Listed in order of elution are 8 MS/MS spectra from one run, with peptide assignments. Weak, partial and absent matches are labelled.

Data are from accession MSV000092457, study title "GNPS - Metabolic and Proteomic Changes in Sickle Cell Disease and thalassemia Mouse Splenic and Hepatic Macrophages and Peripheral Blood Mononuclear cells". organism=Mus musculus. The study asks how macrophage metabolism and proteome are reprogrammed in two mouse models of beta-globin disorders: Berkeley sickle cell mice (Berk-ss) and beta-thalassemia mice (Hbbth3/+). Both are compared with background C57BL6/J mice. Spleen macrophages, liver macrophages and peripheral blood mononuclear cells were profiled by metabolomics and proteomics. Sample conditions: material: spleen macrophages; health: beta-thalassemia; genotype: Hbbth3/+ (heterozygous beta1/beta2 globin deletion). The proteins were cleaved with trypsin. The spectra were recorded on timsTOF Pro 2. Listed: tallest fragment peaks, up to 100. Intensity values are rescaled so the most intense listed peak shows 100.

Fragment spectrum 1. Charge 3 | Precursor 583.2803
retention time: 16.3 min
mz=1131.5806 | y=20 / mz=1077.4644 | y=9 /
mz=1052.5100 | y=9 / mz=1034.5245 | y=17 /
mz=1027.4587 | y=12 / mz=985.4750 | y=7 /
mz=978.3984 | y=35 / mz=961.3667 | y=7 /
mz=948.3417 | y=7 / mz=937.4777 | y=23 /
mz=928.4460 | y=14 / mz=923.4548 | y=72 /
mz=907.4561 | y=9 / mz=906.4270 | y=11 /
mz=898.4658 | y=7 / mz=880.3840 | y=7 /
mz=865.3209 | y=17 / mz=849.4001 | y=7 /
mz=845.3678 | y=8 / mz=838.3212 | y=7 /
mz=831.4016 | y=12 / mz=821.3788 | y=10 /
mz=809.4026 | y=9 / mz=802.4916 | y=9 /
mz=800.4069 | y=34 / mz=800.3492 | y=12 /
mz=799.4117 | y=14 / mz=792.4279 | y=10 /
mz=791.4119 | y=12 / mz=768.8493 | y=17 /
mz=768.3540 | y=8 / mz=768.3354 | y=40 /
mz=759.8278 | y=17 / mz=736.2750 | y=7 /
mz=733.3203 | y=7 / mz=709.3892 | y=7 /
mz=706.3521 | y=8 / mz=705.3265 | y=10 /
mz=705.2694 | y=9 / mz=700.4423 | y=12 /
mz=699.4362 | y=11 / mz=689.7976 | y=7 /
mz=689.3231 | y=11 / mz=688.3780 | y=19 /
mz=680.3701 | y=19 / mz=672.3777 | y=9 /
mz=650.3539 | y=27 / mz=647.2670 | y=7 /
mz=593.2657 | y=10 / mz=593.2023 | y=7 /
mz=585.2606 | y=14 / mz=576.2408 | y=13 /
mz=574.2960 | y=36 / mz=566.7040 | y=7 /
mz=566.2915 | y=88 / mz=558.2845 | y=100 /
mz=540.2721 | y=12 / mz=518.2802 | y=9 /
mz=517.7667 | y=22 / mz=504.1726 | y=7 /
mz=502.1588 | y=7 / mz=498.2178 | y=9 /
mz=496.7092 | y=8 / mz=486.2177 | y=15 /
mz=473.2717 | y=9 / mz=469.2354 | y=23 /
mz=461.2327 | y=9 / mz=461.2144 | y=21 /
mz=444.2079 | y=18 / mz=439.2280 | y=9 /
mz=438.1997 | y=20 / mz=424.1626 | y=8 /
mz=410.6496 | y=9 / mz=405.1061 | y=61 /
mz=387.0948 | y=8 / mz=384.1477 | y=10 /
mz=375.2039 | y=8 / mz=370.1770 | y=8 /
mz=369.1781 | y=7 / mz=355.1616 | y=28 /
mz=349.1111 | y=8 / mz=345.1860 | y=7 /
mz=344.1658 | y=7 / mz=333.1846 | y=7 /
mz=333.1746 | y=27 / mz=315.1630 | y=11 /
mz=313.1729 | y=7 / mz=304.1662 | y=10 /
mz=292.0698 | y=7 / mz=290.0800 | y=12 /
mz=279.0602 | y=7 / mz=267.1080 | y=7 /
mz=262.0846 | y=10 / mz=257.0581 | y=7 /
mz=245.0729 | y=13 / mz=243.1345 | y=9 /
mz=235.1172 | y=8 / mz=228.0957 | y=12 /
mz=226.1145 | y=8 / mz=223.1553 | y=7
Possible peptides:
- LVC(+57.02)EDPPHELPQEGK (confidence 99%)
Order not shown by the fragments: L1-V2, C3-D5, E13-K15
Assignments: 315.1630 y3-H2O; 333.1746 y3; 355.1616 int. PQE; 387.0948 int. C(+57.02)ED-H2O; 405.1061 int. C(+57.02)ED; 444.2079 y4-NH3; 461.2144 int. PPHE; 461.2327 y4; 469.2354 y8²⁺; 502.1588 int. C(+57.02)EDP; 504.1726 int. VC(+57.02)ED; 517.7667 y9²⁺; 540.2721 y5-H2O; 558.2845 y5; 566.2915 y10²⁺; 574.2960 int. PPHEL; 759.8278 y13-NH3²⁺; 768.3354 y13²⁺; 800.4069 y7; 937.4777 y8; 1034.5245 y9; 1077.4644 b9; 1131.5806 y10

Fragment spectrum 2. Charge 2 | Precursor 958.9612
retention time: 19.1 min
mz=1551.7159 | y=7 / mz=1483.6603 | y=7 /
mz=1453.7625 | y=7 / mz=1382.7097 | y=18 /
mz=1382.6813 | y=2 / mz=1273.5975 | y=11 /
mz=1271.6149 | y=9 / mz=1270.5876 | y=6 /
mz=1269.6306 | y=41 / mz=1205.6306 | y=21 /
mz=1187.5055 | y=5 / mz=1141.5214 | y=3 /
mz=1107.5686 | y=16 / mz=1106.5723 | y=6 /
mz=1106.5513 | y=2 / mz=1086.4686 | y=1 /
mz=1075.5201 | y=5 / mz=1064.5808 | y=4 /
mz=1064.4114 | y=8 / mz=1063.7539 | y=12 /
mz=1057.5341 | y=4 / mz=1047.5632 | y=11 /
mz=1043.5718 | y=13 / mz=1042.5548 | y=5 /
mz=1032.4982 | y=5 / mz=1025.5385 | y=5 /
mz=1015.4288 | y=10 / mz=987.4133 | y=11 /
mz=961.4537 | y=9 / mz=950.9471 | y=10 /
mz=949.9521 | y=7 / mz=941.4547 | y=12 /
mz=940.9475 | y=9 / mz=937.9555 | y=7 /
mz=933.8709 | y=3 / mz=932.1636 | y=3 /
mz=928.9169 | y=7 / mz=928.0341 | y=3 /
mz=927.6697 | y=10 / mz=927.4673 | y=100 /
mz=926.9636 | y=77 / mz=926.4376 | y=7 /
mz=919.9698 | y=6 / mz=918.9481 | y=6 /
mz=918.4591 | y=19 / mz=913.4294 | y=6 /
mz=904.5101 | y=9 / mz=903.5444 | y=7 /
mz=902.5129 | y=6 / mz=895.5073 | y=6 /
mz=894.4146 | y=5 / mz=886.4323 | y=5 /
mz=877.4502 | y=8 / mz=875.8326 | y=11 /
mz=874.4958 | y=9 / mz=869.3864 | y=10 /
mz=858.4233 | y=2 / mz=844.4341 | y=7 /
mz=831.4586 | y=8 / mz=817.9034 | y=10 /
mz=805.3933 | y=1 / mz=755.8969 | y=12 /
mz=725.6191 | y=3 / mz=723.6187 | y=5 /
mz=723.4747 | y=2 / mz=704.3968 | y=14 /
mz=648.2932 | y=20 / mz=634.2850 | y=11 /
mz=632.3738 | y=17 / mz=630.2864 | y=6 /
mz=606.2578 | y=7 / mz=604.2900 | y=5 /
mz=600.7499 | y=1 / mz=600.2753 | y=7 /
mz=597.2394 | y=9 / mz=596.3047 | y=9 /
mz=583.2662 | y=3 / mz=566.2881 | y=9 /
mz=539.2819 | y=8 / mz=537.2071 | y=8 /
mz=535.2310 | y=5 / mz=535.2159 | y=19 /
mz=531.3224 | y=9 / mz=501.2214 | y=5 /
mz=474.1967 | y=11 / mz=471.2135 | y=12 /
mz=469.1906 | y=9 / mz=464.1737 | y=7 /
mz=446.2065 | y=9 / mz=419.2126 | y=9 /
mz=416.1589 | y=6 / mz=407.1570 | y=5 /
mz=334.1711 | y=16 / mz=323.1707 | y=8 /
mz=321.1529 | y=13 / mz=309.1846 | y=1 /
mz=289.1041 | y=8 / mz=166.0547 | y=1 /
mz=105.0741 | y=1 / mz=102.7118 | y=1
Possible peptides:
- TTGM(+15.99)GAIYGM(+15.99)AQATIDRK (confidence 99%)
Order not shown by the fragments: T1-M4, G9-M10, Q12-A13, I15-K18
Assignments: 407.1570 b4; 464.1737 b5; 531.3224 y4; 535.2159 b6; 630.2864 b7-H2O; 632.3738 y5; 648.2932 b7; 755.8969 y14²⁺; 831.4586 y7; 902.5129 y8; 926.9636 prec-CH4SO²⁺; 927.4673 prec-CH4SO²⁺+i; 949.9521 prec-H2O²⁺; 1015.4288 b10; 1032.4982 y9-NH3; 1086.4686 b11; 1106.5723 y10; 1205.6306 y11-CH4SO; 1269.6306 y11; 1382.7097 y12; 1453.7625 y13

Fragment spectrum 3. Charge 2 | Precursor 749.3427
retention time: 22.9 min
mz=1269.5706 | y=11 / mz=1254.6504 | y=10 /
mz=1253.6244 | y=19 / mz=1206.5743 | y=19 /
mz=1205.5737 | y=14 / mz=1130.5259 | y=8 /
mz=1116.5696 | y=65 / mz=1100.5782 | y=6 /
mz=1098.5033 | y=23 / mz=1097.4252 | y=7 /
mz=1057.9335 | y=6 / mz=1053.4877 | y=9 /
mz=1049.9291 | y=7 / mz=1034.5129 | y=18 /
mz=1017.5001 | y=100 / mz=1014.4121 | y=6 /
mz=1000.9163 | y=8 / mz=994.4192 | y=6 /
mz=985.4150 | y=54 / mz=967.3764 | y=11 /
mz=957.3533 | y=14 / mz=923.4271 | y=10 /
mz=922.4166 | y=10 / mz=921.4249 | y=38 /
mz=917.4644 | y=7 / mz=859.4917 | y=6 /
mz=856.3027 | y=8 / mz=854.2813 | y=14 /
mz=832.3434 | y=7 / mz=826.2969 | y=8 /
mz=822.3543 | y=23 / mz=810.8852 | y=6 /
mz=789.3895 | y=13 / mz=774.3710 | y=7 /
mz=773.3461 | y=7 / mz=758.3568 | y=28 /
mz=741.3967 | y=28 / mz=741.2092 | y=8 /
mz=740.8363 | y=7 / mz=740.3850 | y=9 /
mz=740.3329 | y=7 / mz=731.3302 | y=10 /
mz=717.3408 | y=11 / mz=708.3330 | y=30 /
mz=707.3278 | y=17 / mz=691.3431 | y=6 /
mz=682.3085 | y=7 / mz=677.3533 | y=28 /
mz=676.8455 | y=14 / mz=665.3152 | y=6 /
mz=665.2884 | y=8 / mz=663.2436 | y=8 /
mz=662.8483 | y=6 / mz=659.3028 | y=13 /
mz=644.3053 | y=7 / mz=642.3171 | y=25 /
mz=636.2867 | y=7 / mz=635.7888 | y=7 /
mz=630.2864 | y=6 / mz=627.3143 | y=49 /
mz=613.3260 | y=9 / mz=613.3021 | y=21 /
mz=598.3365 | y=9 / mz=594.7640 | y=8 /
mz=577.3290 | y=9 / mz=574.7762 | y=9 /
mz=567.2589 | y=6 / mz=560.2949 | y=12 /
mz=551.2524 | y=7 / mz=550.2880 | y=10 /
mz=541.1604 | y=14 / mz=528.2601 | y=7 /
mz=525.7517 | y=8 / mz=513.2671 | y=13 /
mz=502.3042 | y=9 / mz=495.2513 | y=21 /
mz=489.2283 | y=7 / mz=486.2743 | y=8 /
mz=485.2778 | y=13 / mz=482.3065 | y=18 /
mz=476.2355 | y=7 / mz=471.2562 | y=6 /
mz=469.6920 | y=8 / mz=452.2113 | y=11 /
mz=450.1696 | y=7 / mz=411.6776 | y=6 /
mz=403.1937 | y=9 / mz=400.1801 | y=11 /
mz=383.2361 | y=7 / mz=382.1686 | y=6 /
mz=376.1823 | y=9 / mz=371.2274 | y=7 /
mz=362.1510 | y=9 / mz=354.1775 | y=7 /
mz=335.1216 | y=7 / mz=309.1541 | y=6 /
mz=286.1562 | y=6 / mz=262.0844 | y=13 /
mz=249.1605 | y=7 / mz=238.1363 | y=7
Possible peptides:
- EVGNLYDM(+15.99)FHTR (confidence 99%)
Order not shown by the fragments: E1-V2, G3-N4, F9-R12
Assignments: 382.1686 b4-H2O; 400.1801 b4; 411.6776 y6²⁺; 495.2513 b5-H2O; 513.2671 b5; 560.2949 y4; 659.3028 b6-NH3; 707.3278 y5; 717.3408 prec-CH4SO²⁺; 740.3329 prec-H2O²⁺; 740.8363 prec-NH3²⁺; 758.3568 y6-CH4SO; 773.3461 b7-H2O; 822.3543 y6; 921.4249 y7-CH4SO; 985.4150 y7; 1098.5033 y8; 1205.5737 y10-CH4SO; 1206.5743 y10-CH4SO+i; 1269.5706 y10
Probable second peptide in the scan: RENLEFIDVHVK (2+), giving 383.2361 y3; 482.3065 y4; 642.3171 b5; 789.3895 b6; 1017.5001 b8; 1116.5696 b9; 1253.6244 b10

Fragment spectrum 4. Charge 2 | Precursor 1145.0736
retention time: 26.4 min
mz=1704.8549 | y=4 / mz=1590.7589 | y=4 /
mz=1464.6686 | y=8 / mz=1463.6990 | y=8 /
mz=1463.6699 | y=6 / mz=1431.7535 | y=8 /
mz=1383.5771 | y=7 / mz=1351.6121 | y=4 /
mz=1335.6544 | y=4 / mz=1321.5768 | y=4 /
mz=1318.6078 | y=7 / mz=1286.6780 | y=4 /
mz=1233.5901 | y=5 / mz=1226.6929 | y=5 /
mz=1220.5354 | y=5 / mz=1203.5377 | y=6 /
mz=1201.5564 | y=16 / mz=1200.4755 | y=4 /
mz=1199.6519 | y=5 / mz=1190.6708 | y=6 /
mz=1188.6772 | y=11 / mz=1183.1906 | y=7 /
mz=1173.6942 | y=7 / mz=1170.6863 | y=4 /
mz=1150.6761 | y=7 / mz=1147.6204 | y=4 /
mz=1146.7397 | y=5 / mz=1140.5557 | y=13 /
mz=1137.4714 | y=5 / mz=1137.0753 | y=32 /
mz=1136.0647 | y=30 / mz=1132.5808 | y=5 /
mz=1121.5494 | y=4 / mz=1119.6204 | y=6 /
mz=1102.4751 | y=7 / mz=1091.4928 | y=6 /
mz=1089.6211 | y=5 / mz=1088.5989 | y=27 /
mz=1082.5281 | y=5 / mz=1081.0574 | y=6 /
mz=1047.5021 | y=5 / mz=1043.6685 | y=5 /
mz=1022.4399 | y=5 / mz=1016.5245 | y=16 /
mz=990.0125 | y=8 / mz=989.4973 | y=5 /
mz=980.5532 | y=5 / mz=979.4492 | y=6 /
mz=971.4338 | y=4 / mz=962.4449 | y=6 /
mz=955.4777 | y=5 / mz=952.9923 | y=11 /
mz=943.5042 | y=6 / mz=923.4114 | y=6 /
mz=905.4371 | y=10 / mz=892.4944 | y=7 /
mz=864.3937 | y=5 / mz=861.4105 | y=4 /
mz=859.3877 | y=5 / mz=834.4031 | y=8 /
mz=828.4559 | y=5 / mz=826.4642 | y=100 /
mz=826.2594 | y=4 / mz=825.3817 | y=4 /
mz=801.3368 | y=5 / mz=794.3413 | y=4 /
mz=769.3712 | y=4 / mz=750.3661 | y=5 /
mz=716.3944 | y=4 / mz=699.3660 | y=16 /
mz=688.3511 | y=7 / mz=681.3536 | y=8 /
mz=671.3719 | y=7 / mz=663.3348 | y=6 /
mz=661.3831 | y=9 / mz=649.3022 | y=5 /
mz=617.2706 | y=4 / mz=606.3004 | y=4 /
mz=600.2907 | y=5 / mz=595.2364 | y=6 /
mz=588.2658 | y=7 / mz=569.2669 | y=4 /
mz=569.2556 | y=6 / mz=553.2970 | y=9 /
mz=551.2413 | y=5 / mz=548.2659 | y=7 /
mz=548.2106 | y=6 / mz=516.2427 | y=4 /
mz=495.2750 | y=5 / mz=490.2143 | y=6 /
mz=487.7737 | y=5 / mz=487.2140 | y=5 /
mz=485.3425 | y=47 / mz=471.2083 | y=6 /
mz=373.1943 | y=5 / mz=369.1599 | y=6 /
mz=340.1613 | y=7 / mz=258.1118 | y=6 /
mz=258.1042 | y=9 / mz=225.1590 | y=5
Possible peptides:
- EQGATVLC(+57.02)GGEVYVPEDPKLK (confidence 90%)
Order not shown by the fragments: E1-Q2, G3-T5, V6-L7, G9-E11, Y13-V14, P15-D17, P18-K21
Assignments: 258.1118 b2; 485.3425 y4; 487.2140 b5; 569.2556 b6-NH3; 671.3719 a7; 681.3536 b7-H2O; 699.3660 b7; 826.4642 y7; 859.3877 b8; 943.5042 y17-H2O²⁺; 1016.5245 y19²⁺; 1088.5989 y9; 1102.4751 b11; 1136.0647 prec-H2O²⁺; 1201.5564 b12; 1463.6699 b14; 1464.6686 b14+i; 1590.7589 y14

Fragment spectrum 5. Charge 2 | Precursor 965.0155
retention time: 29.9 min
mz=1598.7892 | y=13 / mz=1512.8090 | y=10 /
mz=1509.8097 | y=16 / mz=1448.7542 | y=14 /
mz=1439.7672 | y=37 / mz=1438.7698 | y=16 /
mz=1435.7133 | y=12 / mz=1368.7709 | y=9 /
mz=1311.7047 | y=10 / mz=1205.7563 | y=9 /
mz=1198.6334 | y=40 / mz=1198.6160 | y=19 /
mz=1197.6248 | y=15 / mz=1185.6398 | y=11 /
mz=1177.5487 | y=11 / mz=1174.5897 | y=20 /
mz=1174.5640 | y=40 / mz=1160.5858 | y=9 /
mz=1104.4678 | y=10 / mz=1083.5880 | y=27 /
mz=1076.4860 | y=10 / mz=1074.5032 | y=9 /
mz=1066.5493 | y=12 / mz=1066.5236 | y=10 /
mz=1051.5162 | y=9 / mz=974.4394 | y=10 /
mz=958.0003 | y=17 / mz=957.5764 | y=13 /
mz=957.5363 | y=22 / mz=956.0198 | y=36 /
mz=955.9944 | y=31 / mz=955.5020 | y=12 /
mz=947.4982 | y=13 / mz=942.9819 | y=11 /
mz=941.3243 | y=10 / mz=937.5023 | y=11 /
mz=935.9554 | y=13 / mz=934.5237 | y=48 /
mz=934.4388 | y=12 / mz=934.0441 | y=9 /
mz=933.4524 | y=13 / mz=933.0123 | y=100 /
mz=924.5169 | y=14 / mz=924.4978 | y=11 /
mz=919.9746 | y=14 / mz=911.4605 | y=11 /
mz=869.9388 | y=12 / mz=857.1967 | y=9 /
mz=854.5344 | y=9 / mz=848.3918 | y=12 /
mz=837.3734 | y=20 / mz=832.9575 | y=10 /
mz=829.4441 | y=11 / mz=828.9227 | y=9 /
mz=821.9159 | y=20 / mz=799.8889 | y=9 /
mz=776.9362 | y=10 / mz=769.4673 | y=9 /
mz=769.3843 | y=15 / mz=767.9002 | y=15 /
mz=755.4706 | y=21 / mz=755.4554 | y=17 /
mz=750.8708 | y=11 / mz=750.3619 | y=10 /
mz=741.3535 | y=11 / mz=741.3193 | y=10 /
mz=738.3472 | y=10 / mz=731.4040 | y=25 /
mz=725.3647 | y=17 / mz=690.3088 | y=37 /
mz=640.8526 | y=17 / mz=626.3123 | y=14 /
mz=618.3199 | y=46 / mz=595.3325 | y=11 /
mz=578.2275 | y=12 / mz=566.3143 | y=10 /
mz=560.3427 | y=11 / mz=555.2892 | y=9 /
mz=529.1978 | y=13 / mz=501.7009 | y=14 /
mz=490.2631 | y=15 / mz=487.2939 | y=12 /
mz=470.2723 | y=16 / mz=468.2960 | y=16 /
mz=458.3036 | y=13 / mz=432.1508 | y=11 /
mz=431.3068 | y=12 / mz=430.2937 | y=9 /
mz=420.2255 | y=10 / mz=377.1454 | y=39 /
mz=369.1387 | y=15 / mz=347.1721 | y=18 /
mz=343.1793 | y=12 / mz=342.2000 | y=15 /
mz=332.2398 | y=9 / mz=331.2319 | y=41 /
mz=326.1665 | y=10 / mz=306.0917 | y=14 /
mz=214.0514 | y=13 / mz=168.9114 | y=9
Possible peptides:
- SALFAQINQGESITHALK at M+1 (confidence 75%)
Assignments: 331.2319 y3; 468.2960 y4; 490.2631 b5; 618.3199 b6; 731.4040 b7; 769.4673 y7; 828.9227 y15²⁺; 937.5023 y9-H2O; 955.5020 y9; 955.9944 prec-NH3²⁺; 1066.5493 y10-NH3; 1083.5880 y10; 1197.6248 y11; 1198.6334 y11+i; 1438.7698 y13; 1439.7672 y13+i; 1509.8097 y14
Probable second peptide in the scan: TM(+15.99)QALEFHTVPVEVLAK (2+), giving 377.1454 b3; 690.3088 b6; 854.5344 y8; 974.4394 b8; 1598.7892 b14

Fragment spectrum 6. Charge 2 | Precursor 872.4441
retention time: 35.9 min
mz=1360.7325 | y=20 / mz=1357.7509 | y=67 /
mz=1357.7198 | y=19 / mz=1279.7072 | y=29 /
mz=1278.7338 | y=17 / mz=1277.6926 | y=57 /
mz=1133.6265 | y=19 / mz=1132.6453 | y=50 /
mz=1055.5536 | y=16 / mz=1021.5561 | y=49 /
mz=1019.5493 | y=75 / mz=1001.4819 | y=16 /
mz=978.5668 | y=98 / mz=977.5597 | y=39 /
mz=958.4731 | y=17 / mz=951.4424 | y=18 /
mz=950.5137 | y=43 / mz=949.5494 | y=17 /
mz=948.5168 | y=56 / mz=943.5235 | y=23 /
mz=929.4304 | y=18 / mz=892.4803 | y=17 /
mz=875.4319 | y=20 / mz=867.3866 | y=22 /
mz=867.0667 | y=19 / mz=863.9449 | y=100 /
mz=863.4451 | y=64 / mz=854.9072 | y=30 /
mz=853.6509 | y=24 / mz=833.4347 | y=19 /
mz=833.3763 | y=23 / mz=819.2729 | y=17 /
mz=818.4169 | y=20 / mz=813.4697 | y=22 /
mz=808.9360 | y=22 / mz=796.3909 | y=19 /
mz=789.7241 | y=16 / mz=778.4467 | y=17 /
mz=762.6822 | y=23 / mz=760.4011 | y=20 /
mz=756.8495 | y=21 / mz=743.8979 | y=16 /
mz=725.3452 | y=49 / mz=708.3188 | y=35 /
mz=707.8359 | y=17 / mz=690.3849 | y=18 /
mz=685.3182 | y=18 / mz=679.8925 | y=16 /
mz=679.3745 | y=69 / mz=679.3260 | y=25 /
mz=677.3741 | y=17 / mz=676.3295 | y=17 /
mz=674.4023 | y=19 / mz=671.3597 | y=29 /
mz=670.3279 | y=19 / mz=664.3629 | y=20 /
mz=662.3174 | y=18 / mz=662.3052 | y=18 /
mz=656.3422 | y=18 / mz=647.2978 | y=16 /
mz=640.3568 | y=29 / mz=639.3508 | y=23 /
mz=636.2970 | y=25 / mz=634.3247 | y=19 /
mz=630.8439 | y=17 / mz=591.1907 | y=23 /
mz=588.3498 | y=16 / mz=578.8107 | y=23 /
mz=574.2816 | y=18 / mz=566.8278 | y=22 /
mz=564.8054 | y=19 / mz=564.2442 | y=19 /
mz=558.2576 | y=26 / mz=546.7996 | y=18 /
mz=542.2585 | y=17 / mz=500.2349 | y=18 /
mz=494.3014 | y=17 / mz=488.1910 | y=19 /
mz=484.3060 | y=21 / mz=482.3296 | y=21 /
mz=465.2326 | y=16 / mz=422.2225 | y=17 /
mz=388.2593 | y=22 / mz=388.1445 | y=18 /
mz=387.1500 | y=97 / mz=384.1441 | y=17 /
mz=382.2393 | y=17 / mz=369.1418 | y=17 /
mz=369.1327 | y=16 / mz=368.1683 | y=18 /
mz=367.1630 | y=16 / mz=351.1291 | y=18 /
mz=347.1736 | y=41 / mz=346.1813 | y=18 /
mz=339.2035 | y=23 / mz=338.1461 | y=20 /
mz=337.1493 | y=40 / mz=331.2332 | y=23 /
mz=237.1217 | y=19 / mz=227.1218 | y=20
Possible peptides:
- QEEPQLAGNLEGFLAK (confidence 99%)
Order not shown by the fragments: Q1-E2, G8-L10, E11-F13, L14-K16
Assignments: 331.2332 y3; 339.2035 int. PQL; 369.1418 b3-H2O; 387.1500 b3; 566.8278 y11²⁺; 630.8439 y12²⁺; 664.3629 y6; 679.3745 y13²⁺; 708.3188 b6-NH3; 725.3452 b6; 743.8979 y14²⁺; 796.3909 b7; 863.4451 prec-H2O²⁺; 863.9449 prec-NH3²⁺; 948.5168 y9; 1019.5493 y10; 1132.6453 y11; 1357.7509 y13

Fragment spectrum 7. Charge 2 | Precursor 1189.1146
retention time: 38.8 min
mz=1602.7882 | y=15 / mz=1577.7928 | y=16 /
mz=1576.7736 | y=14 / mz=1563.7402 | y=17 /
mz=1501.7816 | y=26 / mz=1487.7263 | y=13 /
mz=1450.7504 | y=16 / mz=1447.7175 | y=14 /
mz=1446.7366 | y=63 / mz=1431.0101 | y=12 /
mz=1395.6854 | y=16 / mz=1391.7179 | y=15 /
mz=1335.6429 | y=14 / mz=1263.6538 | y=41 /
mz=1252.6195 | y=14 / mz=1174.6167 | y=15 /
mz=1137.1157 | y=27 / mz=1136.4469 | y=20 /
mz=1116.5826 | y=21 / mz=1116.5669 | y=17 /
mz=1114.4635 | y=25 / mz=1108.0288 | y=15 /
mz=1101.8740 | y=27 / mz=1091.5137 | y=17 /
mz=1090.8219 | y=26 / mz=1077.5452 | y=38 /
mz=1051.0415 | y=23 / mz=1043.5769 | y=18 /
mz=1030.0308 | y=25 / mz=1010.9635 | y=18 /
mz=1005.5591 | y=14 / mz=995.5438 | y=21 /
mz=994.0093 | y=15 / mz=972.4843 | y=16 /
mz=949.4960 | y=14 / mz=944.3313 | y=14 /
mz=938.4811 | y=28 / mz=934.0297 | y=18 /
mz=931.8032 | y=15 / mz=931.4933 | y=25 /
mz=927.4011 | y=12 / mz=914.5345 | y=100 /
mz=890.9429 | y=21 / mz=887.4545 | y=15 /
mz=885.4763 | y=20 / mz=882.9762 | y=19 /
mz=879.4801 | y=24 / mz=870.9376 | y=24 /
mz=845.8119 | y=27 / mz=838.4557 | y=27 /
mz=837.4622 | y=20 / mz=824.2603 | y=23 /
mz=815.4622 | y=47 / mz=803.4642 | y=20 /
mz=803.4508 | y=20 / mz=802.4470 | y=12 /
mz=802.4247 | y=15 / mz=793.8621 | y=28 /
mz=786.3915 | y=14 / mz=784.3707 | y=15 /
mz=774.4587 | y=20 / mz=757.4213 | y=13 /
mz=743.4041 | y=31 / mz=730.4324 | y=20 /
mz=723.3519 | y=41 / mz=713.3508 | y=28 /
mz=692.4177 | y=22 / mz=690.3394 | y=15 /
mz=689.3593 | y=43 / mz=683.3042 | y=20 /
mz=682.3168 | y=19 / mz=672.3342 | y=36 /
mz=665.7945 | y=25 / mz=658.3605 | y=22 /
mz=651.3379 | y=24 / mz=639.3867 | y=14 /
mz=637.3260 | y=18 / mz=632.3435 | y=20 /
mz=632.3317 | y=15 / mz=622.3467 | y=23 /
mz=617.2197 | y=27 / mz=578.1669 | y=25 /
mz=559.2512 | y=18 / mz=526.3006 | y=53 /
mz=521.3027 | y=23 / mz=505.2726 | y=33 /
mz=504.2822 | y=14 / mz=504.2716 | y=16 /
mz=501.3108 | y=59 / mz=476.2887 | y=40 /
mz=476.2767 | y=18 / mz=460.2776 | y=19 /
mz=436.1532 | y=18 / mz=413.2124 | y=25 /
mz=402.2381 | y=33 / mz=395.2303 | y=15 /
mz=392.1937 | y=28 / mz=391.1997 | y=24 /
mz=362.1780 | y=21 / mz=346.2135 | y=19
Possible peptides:
- LYNIQGIEGQSMEVSNIVNIR (confidence 99%)
Order not shown by the fragments: L1-Y2, G9-Q10, S15-I17, N19-R21
Assignments: 391.1997 b3; 402.2381 y3; 413.2124 int. NIQG; 476.2887 a4; 501.3108 y4; 504.2822 b4; 632.3435 b5; 672.3342 b6-NH3; 689.3593 b6; 802.4470 b7; 815.4622 y7; 914.5345 y8; 931.4933 b8; 994.0093 y18²⁺; 1043.5769 y9; 1051.0415 y19²⁺; 1116.5669 b10; 1174.6167 y10; 1446.7366 y13

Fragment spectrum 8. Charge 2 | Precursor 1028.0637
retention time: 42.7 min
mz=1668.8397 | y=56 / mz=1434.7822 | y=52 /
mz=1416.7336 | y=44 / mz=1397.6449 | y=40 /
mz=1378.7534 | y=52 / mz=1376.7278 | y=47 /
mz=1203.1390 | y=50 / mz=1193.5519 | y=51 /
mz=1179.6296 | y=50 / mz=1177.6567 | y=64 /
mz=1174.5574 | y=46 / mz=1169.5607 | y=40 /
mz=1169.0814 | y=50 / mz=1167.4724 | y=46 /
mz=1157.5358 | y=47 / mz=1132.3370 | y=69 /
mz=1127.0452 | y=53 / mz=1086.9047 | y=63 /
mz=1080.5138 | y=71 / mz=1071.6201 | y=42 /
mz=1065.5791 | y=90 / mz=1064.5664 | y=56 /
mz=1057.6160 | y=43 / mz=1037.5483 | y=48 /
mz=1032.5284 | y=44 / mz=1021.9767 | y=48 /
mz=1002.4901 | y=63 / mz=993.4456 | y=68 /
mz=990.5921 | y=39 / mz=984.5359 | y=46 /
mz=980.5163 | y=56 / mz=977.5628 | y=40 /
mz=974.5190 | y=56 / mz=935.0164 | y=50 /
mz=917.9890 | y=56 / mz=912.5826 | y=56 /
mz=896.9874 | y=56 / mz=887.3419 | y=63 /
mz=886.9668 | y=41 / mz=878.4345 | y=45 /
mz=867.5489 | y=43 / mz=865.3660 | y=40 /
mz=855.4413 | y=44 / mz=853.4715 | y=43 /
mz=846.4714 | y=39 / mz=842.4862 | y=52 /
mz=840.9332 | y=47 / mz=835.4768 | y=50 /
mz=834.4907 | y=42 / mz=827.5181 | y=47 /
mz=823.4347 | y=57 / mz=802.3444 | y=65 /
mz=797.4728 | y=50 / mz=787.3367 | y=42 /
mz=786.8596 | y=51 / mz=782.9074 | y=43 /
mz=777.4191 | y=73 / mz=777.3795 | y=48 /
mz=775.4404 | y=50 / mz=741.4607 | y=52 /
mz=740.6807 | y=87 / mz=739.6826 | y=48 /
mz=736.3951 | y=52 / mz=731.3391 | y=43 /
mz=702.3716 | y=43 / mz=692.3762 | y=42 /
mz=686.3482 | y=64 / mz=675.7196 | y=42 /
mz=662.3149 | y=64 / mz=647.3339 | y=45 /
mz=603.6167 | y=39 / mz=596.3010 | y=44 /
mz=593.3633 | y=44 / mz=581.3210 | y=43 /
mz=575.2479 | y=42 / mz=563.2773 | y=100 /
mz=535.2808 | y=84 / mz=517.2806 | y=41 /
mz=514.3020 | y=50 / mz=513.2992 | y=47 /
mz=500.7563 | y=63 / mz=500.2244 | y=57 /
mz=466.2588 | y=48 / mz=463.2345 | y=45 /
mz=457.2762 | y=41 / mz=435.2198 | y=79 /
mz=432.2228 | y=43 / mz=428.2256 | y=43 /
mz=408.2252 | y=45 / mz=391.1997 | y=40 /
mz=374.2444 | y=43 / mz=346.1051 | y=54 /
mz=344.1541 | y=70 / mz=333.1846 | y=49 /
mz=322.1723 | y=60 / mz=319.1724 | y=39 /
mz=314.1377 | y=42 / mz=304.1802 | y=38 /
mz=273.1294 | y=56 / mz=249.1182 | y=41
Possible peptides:
- TFLLFQQLIQSSFVVER (confidence 90%)
Order not shown by the fragments: F2-Q7, I9-Q10, S12-R17
Assignments: 457.2762 b4-H2O; 736.3951 y6; 823.4347 y7; 974.5190 b8-NH3; 977.5628 y16²⁺; 1064.5664 y9; 1177.6567 y10; 1416.7336 y12-NH3